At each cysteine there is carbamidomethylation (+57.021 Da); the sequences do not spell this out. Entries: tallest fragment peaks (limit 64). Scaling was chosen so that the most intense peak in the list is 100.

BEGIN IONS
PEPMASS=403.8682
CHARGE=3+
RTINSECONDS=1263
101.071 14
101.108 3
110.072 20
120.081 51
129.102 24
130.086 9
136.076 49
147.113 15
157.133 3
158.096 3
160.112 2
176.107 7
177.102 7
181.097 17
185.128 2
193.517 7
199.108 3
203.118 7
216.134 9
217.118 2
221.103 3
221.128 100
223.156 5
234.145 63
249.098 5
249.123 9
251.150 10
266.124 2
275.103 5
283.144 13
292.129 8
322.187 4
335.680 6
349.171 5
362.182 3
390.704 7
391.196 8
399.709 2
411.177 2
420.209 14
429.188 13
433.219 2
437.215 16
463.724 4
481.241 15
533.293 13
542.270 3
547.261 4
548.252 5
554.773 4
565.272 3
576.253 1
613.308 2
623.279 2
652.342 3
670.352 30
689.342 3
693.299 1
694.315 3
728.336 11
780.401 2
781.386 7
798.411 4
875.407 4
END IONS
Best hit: TFYQHLADSK [high]
Modified residues: none
Molecular formula: C55H80N14O17
Matched intensity: 81%
Backbone bonds with an ion: 9 of 9
Source protein: Antithrombin-III (SERPINC1, P01008)
Protein positions: 93-102
Stretches of unproven order: none
Fragment matches:
101.071: imm Q
101.108: imm K
110.072: imm H
120.081: imm F
129.102: y_1-18
130.086: y_1-17
136.076: imm Y
147.113: y_1
157.133: internal LA-28
185.128: internal LA
216.134: y_2-18
217.118: y_2-17
221.128: a_2
223.156: internal HL-28
234.145: y_2
249.123: b_2
251.150: internal HL
266.124: internal QH
292.129: internal YQ
322.187: internal HLA
335.680: y_6(2+)
349.171: y_3
390.704: y_7-18(2+)
391.196: y_7-17(2+)
399.709: y_7(2+)
420.209: y_4
429.188: internal YQH
437.215: internal HLAD
481.241: y_8(2+)
533.293: y_5
542.270: internal YQHL
554.773: y_9(2+)
576.253: internal FYQH
652.342: y_6-18
670.352: y_6
780.401: y_7-18
781.386: y_7-17
798.411: y_7

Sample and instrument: Taxon: Homo sapiens. Sample conditions: material: blood plasma. The fragmentation method was HCD.